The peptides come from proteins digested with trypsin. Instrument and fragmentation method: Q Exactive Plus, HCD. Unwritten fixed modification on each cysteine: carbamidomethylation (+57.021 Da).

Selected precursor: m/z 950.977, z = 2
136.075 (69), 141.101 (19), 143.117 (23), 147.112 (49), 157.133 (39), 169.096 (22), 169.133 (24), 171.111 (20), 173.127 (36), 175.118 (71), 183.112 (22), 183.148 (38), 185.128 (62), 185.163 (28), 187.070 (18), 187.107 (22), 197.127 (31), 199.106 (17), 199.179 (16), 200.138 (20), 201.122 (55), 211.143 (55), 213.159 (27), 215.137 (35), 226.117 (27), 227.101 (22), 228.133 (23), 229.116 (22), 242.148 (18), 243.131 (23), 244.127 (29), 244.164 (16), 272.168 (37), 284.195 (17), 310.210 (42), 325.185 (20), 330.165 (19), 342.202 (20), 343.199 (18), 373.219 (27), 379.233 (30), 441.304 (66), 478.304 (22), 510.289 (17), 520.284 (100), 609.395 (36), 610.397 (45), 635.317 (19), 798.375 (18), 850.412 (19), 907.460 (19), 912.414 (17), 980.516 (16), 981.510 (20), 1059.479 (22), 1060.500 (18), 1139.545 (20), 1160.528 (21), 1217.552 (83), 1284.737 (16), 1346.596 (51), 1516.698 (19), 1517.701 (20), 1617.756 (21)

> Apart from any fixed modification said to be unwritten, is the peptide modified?
Yes, this peptide has deamidation on N13.

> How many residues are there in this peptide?
The peptide is 17 residues long.

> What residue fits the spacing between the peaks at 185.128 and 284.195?
Taking the difference yields 99.067, in agreement with valine (V), residue mass 99.068.

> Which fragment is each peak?
520.284 y4, 1217.552 y10, 175.118 y1, 136.075 immonium Y, 185.128 b2, 1346.596 y11, 157.133 a2, 272.168 y2, 373.219 y3, 1059.479 y8, 1617.756 y14, 1160.528 y9, 1517.701 y13 iso1, 1516.698 y13, 635.317 y5, 798.375 y6, 284.195 b3, 912.414 y7

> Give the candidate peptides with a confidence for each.
ALVTGLEGTFNYN(deam)FTPR (99%)

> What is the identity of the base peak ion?
The signal at m/z 520.284 corresponds to y4, namely the last 4 residues (FTPR), charge 1+.

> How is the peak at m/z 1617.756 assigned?
At m/z 1617.756 the ion is y14, which denotes the last 14 residues (TGLEGTFNYNFTPR), charge 1+.